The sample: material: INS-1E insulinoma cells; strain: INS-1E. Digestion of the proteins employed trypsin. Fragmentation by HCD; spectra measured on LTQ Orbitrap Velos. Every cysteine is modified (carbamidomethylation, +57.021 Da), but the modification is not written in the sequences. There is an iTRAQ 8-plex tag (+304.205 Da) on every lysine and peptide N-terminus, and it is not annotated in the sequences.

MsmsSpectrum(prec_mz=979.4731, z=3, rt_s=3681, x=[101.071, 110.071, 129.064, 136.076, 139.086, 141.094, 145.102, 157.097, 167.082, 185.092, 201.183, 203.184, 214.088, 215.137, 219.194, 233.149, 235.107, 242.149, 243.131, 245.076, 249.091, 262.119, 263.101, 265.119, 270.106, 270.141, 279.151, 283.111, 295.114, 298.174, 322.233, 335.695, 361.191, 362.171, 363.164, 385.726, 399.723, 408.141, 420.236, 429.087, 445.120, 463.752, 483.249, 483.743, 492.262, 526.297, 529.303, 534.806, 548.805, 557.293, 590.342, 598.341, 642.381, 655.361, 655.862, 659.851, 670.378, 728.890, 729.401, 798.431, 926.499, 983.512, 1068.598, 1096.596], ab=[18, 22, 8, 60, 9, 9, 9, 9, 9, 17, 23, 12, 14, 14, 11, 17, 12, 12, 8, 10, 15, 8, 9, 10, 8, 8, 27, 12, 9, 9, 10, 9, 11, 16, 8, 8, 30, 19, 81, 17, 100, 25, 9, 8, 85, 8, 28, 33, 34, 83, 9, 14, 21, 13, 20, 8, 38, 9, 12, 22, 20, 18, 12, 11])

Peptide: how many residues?
Length: 22 residues.

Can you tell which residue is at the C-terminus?
The residue is leucine or isoleucine (L/I).

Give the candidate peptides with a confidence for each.
DHLQQGIVNFM(ox)YEDFLQGTM(ox)TI (0.98)

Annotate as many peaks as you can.
| m/z | ion |
|---|---|
| 233.149 | y2 |
| 420.236 | b1 |
| 557.293 | b2 |
| 279.151 | b2++ |
| 670.378 | b3 |
| 335.695 | b3++ |
| 798.431 | b4 |
| 399.723 | b4++ |
| 926.499 | b5 |
| 463.752 | b5++ |
| 983.512 | b6 |
| 492.262 | b6++ |
| 1096.596 | b7 |
| 548.805 | b7++ |
| 598.341 | b8++ |
| 655.361 | b9++ |
| 728.890 | b10++ |
| 215.137 | y2-H2O |
| 362.171 | y3-H2O |
| 270.141 | b2-H2O++ |
| 483.249 | b6-H2O++ |
| 483.743 | b6-NH3++ |
| 529.303 | a2 |
| 642.381 | a3 |
| 1068.598 | a7 |
| 235.107 | int. DF-CO |
| 242.149 | int. LQ |
| 245.076 | int. ED |
| 249.091 | int. TM(ox) |
| 262.119 | int. NF |
| 263.101 | int. DF |
| 295.114 | int. FM(ox) |
| 361.191 | int. VNF |
| 408.141 | int. YED |
| 101.071 | imm Q |
| 110.071 | imm H |
| 136.076 | imm Y |
| 655.862 | b9++ M+1 |
| 729.401 | b10++ M+1 |

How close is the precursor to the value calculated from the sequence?
The mass error is -2.2 ppm, as the calculated m/z is 979.4752.